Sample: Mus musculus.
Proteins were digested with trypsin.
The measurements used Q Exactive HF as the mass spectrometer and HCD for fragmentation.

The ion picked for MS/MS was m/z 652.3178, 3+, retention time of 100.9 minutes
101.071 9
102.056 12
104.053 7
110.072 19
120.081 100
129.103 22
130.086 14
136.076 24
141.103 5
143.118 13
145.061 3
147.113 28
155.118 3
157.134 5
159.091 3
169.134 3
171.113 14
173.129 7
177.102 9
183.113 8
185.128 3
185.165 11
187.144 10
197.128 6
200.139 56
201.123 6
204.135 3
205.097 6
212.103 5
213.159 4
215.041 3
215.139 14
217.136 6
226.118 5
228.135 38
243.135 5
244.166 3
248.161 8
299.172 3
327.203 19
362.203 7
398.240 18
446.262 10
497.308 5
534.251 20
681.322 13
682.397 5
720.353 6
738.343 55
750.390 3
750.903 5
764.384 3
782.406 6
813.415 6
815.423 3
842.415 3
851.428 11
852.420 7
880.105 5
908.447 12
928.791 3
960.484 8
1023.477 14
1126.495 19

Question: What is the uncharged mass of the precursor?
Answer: Neutral mass = 3 × (m/z − 1.00728) = 1953.932 Da.

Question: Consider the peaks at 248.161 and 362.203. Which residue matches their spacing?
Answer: The peaks are 114.042 apart, matching asparagine (N) with residue mass 114.043.

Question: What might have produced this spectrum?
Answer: NIVAVGAGFCDGLGFGDNTK (0.99)

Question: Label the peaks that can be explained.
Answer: 120.081 is imm(F), 200.139 is a2, 738.343 is y7, 228.135 is b2, 147.113 is y1, 129.103 is y1-H2O, 534.251 is y5, 327.203 is b3, 398.240 is b4, 171.113 is internal-VA, 1023.477 is y10, 130.086 is y1-NH3, 143.118 is internal-VA-CO, 681.322 is y6, 908.447 is y9, 851.428 is y8, 185.165 is internal-IV-CO, 177.102 is internal-GF-CO, 248.161 is y2, 362.203 is y3, 205.097 is internal-GF, 497.308 is b5, 213.159 is internal-IV, 299.172 is internal-AVGA

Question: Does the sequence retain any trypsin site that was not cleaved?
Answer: Missed sites: 0.

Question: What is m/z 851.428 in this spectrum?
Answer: Peak m/z 851.428 -> y8: the last 8 residues (LGFGDNTK), charge 1+.

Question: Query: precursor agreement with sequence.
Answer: The computed m/z is 652.3158; the error is therefore +3.1 ppm.